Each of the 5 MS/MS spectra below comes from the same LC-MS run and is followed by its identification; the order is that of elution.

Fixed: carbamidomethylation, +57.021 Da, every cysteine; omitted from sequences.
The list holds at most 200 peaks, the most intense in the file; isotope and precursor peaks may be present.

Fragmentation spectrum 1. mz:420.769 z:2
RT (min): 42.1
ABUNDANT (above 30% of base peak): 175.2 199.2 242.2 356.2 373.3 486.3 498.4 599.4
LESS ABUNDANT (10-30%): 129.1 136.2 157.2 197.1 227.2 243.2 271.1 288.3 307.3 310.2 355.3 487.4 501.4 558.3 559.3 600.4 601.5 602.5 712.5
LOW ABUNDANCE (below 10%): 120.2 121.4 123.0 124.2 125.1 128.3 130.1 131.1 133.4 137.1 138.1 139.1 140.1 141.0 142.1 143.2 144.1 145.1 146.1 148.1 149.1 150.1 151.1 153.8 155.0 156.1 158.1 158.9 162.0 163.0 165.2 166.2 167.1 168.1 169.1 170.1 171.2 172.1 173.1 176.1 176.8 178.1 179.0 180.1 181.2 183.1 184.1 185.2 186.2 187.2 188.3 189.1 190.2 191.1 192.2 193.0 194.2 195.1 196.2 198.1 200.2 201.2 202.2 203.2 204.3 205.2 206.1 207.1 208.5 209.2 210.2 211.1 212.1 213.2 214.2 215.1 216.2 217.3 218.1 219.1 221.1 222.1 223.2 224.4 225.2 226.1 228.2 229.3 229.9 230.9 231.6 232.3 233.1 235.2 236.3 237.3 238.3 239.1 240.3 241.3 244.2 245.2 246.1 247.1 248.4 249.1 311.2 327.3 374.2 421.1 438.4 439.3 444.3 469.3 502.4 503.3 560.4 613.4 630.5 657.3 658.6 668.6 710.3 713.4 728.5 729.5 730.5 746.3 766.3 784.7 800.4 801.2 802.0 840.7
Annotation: 175.2: y1 +R, 373.3: y3 +PT, 486.3: y4 +I, 599.4: y5 +L, 712.5: y6 +I, 129.1: b2 +GA, 242.2: b3 +I, 355.3: b4 +L, 157.2: y1-18, 469.3: y4-17, 214.2: a3, 327.3: a4, 374.2: y3 iso1, 487.4: y4 iso1, 600.4: y5 iso1, 713.4: y6 iso1
Top candidate: GAILIPTR, 90%
Modifications: none
Molecular formula: C38H69N11O10
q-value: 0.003

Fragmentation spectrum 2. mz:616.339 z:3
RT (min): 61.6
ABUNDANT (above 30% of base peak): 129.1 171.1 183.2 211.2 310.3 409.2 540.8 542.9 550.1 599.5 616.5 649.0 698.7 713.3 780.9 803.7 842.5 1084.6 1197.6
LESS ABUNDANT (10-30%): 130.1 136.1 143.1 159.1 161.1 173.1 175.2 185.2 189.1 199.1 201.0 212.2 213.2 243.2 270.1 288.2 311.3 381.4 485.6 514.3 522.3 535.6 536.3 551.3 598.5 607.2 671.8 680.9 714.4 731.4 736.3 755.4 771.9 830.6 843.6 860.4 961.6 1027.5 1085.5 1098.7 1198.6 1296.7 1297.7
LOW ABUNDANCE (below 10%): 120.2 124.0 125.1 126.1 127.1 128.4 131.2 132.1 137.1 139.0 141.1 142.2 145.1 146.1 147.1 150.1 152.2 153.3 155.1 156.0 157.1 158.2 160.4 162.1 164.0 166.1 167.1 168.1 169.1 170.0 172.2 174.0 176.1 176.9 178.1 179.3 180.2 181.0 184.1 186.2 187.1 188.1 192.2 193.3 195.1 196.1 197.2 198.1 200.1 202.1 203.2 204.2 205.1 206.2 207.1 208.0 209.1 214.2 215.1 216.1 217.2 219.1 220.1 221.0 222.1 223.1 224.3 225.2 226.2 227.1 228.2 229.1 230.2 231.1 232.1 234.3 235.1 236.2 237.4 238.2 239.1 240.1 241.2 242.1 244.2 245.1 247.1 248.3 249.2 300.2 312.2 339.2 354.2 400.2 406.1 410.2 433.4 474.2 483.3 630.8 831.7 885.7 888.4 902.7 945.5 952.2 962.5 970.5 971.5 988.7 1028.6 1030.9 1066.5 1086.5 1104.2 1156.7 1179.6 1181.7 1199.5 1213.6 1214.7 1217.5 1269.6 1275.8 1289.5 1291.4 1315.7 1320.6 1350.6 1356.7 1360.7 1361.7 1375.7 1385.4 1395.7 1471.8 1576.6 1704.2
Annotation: 175.2: y1 +R, 406.1: y4 +GSS, 550.1: y6 +GS, 713.3: y7 +Y, 842.5: y8 +E, 970.5: y9 +K, 485.6: y9(2+), 1027.5: y10 +G, 514.3: y10(2+), 1084.6: y11 +G, 542.9: y11(2+), 1197.6: y12 +L, 599.5: y12(2+), 1296.7: y13 +V, 649.0: y13(2+), 1395.7: y14 +V, 698.7: y14(2+), 803.7: y16(2+) +PL, 536.3: y16(3+), 860.4: y17(2+) +I, 129.1: b2 +AG, 242.1: b3 +I, 339.2: b4 +P, 157.1: y1-18, 1066.5: y11-18, 136.1: immonium Y, 551.3: y6 iso1, 714.4: y7 iso1, 843.6: y8 iso1, 1028.6: y10 iso1, 1085.5: y11 iso1, 1198.6: y12 iso1
Top candidate: AGIPLVVLGGKEYGSGSSR, 99%
Modifications: none
Molecular formula: C81H135N23O26
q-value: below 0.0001
Source protein: Aconitate hydratase A (acnA, A0QX20)
Protein's organism: Mycolicibacterium smegmatis

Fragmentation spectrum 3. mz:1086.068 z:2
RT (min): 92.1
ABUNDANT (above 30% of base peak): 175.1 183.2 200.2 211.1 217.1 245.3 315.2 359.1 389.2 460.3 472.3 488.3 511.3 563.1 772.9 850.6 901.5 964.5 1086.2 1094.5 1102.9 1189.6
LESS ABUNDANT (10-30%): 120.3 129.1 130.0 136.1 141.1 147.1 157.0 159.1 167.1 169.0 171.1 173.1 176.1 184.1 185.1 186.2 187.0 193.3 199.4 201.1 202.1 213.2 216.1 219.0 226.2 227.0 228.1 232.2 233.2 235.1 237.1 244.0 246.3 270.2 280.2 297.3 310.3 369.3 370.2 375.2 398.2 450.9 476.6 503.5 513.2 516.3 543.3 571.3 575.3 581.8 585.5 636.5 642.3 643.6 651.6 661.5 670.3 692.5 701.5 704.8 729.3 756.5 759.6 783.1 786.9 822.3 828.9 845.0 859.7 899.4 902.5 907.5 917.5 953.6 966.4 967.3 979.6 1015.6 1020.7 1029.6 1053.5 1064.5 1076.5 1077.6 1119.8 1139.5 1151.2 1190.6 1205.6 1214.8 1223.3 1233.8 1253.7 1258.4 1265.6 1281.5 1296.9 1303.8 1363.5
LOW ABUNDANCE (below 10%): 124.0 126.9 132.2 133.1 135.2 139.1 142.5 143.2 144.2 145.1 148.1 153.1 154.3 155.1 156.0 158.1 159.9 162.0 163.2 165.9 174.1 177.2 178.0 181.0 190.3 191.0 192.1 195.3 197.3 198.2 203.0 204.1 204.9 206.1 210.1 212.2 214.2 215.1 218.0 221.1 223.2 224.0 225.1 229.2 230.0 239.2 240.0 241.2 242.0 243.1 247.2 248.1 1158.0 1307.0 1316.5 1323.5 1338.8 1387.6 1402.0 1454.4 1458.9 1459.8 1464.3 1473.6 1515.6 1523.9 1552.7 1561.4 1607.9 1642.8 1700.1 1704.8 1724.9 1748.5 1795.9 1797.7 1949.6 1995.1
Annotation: 175.1: y1 +R, 563.1: y5, 901.5: y9, 1015.6: y10 +N, 1189.6: y12 +SS, 701.5: y14(2+) +VL, 1458.9: y15 +G, 850.6: y18(2+) +PSG, 907.5: y19(2+) +N, 1029.6: y21(2+) +PF, 211.1: b2 +IP, 472.3: b4 +FN, 270.2: y2-18, 1795.9: y19-18, 964.5: b10-18, 1253.7: b13-17, 183.2: a2, 1724.9: a19, 902.5: y9 iso1, 1190.6: y12 iso1, 1459.8: y15 iso1
Top candidate: IPFNPSGGVLSSNPIGASGMIR, 99%
Modifications: none
Molecular formula: C95H155N27O29S
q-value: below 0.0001
Source protein: Acetyl-CoA acetyltransferase (MSMEG_5923, A0R4R1)
Protein's organism: Mycolicibacterium smegmatis

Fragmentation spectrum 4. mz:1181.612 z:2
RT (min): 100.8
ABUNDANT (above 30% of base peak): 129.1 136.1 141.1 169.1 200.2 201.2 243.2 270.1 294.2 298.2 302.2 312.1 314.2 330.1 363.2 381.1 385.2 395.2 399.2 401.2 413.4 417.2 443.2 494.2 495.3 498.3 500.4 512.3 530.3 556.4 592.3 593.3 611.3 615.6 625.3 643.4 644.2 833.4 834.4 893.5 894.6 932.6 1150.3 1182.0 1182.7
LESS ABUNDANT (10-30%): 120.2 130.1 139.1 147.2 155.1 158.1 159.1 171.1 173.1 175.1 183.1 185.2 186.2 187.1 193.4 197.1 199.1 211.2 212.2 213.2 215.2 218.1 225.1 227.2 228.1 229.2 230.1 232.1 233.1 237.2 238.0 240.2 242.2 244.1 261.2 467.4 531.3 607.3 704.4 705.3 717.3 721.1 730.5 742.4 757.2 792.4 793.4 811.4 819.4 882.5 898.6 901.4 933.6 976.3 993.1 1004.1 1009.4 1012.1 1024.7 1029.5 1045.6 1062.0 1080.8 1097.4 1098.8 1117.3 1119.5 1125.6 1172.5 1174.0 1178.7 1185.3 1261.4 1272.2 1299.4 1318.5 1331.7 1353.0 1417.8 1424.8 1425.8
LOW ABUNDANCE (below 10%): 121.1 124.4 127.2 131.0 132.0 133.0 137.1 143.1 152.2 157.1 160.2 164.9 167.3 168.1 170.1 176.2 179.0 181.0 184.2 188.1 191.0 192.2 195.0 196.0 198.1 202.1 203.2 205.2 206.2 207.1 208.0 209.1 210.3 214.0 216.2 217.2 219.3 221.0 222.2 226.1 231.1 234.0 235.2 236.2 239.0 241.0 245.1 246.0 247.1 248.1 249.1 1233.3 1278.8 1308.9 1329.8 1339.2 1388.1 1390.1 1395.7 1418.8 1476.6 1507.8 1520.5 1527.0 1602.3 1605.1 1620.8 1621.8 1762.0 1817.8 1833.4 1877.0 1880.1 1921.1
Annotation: 147.2: y1 +K, 261.2: y2 +N, 495.3: y4 +AY, 592.3: y5 +P, 792.4: y7 +AE, 893.5: y8 +T, 1424.8: y13, 1620.8: y15 +PV, 1117.3: y21(2+), 243.2: b2 +EI, 330.1: b3 +S, 417.2: b4 +S, 530.3: b5 +I, 643.4: b6 +L, 742.4: b7 +V, 129.1: y1-18, 225.1: b2-18, 312.1: b3-18, 399.2: b4-18, 512.3: b5-18, 625.3: b6-18, 1921.1: b19-18, 215.2: a2, 302.2: a3, 120.2: immonium F, 136.1: immonium Y, 531.3: b5 iso1, 1425.8: y13 iso1, 1621.8: y15 iso1
Top candidate: EISSILVPVPTEGFTAEPAYNK, 99%
Modifications: none
Molecular formula: C108H168N24O35
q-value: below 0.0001
Source protein: Acyl-CoA dehydrogenase FadE19 (MSMEI_4598, I7GDZ5)
Protein's organism: Mycolicibacterium smegmatis

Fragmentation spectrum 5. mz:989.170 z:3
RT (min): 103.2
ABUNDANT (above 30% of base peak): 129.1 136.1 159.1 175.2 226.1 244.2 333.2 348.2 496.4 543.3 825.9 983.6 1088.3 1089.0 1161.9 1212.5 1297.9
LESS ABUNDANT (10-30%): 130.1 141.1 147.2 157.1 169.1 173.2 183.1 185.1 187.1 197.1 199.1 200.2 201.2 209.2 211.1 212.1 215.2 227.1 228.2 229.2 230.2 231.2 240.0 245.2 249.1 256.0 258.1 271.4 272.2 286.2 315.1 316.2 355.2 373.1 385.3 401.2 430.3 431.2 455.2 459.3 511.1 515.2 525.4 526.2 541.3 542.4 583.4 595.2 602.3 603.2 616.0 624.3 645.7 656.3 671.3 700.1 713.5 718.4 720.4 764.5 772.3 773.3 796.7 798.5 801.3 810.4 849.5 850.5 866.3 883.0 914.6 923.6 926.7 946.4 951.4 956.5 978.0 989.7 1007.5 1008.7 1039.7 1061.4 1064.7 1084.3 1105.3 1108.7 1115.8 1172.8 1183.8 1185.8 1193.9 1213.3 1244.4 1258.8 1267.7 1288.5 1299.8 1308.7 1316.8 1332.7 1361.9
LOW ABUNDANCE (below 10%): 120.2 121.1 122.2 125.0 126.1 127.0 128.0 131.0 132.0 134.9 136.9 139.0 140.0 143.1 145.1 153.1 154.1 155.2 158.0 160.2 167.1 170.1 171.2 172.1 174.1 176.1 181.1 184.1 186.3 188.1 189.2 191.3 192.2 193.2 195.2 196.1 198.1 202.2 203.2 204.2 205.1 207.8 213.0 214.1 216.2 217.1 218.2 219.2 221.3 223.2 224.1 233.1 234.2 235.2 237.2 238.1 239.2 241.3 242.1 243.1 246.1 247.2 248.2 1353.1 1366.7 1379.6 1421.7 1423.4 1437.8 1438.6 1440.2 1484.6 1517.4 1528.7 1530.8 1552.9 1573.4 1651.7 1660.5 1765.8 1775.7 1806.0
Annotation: 147.2: y1 +K, 333.2: y3 +GE, 167.1: y3(2+), 496.4: y4 +Y, 624.3: y6 +GA, 810.4: y7 +W, 1437.8: y13, 1552.9: y14 +D, 825.9: y15(2+) +P, 883.0: y16(2+) +D, 926.7: y17(2+) +S, 1039.7: y19(2+) +LL, 1088.3: y20(2+) +P, 1161.9: y21(2+) +F, 1212.5: y22(2+) +T, 1361.9: y25(2+) +EGL, 244.2: b2 +DK, 373.1: b3 +E, 187.1: b3(2+), 430.3: b4 +G, 543.3: b5 +L, 1528.7: b14, 129.1: y1-18, 258.1: y2-18, 316.2: y3-17, 226.1: b2-18, 355.2: b3-18, 120.2: immonium F, 136.1: immonium Y, 159.1: immonium W, 1438.6: y13 iso1
Top candidate: DKEGLTFPLLSDPDRSVLTAWGAYGEK, 99%
Modifications: none
Molecular formula: C134H205N33O43
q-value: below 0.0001
Source protein: thioredoxin-dependent peroxiredoxin (MSMEG_4753, A0R1H3)
Protein's organism: Mycolicibacterium smegmatis

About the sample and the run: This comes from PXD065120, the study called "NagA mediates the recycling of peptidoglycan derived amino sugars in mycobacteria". The sample originates from Mycolicibacterium smegmatis. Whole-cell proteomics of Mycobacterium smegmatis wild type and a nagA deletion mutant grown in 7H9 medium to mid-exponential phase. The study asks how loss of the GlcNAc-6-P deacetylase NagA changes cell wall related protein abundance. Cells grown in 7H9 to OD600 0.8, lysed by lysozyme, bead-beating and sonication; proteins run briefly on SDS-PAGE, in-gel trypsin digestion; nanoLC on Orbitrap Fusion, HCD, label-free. Conditions of this sample: material: whole cells; medium: Middlebrook 7H9; time: mid-exponential phase (OD600 0.8); genotype: wild type. Digestion: trypsin. The data come from Orbitrap Fusion. The fragment scans are low resolution (about ±0.5 m/z).